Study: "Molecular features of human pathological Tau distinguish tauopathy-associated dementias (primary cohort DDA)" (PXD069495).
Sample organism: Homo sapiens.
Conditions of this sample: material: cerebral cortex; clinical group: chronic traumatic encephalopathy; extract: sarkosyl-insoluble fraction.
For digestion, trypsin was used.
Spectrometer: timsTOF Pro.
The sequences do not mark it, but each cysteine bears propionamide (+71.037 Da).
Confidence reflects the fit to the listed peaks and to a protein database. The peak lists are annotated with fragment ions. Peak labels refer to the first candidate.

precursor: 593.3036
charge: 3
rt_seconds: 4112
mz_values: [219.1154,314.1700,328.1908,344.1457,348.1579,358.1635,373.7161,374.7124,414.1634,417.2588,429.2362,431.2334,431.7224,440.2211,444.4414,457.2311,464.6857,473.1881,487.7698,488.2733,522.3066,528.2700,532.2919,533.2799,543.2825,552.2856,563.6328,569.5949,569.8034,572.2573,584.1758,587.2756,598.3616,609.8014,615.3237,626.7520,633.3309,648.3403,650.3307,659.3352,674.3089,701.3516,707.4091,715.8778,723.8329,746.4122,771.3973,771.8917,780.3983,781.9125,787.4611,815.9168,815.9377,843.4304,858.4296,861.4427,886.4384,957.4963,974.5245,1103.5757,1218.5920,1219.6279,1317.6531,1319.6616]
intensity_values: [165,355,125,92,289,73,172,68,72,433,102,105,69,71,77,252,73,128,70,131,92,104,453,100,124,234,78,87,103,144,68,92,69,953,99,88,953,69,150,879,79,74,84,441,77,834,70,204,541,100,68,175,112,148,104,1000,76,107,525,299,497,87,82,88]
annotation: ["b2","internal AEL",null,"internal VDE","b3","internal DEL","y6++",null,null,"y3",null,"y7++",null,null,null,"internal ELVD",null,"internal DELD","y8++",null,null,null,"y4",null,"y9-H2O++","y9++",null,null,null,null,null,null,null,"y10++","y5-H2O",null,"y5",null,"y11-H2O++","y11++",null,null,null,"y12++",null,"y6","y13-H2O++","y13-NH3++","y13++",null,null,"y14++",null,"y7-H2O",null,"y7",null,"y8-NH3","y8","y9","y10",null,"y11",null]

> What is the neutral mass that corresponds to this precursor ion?
Neutral mass = 3 × (m/z − 1.00728) = 1776.889 Da.

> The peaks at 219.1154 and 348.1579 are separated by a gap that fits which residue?
Gap 129.0425: glutamate (E), residue mass 129.0426.

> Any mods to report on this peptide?
No modification to report.

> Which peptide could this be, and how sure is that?
FAELVDELDLTDKNR
ID confidence: very strong, 99%